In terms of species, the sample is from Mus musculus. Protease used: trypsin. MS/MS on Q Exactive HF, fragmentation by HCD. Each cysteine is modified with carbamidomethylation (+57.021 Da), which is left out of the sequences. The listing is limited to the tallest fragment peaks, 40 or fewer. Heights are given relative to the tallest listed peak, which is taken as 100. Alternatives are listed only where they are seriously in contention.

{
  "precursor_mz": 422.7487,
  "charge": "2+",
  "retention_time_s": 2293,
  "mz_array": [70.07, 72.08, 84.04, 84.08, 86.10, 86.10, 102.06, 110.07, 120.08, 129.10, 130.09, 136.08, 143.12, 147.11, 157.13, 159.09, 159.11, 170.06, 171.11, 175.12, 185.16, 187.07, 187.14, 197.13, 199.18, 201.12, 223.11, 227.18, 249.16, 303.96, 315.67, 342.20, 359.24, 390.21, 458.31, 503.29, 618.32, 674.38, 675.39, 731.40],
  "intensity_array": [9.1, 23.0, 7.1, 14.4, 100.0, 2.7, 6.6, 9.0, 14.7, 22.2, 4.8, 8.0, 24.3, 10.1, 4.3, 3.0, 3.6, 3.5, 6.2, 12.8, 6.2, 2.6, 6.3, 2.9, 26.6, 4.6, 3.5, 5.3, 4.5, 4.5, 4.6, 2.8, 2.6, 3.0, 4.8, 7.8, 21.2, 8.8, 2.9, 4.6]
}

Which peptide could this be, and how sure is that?
LLDLQSR (90%); else LLDQLSR (5%)
Different peptides fit this precursor.

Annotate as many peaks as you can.
Imm-Q-NH3 (84.04) | Imm-L/I (86.10) | y(1)+ (175.12) | a(2)+ (199.18) | b(2)+ (227.18) | b(3)+ (342.20) | y(3)+ (390.21) | y(4)+ (503.29) | y(5)+ (618.32) | y(6)+ (731.40)

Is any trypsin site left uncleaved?
Zero.

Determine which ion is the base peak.
The peak at m/z 86.10 belongs to Imm-L/I, i.e. the immonium ion of leucine or isoleucine.

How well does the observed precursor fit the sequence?
The m/z should be 422.7480 in theory, so the error is +1.7 ppm.

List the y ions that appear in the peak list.
y1, y3, y4, y5 and y6.